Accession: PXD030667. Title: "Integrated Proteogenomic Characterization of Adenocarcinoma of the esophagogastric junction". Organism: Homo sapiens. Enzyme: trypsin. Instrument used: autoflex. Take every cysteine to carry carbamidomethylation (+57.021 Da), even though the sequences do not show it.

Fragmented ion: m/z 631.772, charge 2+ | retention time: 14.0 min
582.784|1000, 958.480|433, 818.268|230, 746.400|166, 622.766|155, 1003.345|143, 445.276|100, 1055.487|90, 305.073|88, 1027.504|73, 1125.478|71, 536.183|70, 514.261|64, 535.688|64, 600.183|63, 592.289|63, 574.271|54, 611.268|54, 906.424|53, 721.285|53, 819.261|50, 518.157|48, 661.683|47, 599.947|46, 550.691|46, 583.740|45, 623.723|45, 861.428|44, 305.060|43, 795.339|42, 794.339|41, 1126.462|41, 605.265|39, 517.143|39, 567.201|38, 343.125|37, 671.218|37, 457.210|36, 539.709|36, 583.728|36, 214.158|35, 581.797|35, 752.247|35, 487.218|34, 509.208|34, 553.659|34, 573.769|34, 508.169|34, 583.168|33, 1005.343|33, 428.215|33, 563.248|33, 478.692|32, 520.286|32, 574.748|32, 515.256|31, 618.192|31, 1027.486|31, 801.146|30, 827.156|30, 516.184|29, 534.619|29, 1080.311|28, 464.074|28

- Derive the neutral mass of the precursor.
  Subtract 1.00728 from the m/z and multiply the result by 2: 1261.529 Da.

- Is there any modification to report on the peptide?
  Yes, phosphorylation on S2.

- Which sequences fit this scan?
  * HS[Phospho]PDTAEGQLK: near certain

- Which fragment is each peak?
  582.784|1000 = precursor-H3PO4++, 958.480|433 = y9, 818.268|230 = b7, 746.400|166 = y7, 622.766|155 = precursor-H2O++, 1003.345|143 = b9, 445.276|100 = y4, 1055.487|90 = n/a, 305.073|88 = n/a, 1027.504|73 = y10-H3PO4, 1125.478|71 = y10, 536.183|70 = n/a, 514.261|64 = n/a, 535.688|64 = n/a, 600.183|63 = b5-H2O, 592.289|63 = n/a, 574.271|54 = n/a, 611.268|54 = n/a, 906.424|53 = n/a, 721.285|53 = n/a, 819.261|50 = n/a, 518.157|48 = n/a, 661.683|47 = n/a, 599.947|46 = n/a, 550.691|46 = n/a, 583.740|45 = n/a, 623.723|45 = n/a, 861.428|44 = y8, 305.060|43 = b2, 795.339|42 = n/a, 794.339|41 = n/a, 1126.462|41 = n/a, 605.265|39 = n/a, 517.143|39 = b4, 567.201|38 = n/a, 343.125|37 = n/a, 671.218|37 = b6-H2O, 457.210|36 = n/a, 539.709|36 = n/a, 583.728|36 = n/a, 214.158|35 = n/a, 581.797|35 = n/a, 752.247|35 = n/a, 487.218|34 = n/a, 509.208|34 = n/a, 553.659|34 = n/a, 573.769|34 = n/a, 508.169|34 = n/a, 583.168|33 = n/a, 1005.343|33 = n/a, 428.215|33 = int. EGQL, 563.248|33 = y10++, 478.692|32 = n/a, 520.286|32 = n/a, 574.748|32 = n/a, 515.256|31 = n/a, 618.192|31 = b5, 1027.486|31 = n/a, 801.146|30 = n/a, 827.156|30 = n/a, 516.184|29 = n/a, 534.619|29 = n/a, 1080.311|28 = n/a, 464.074|28 = n/a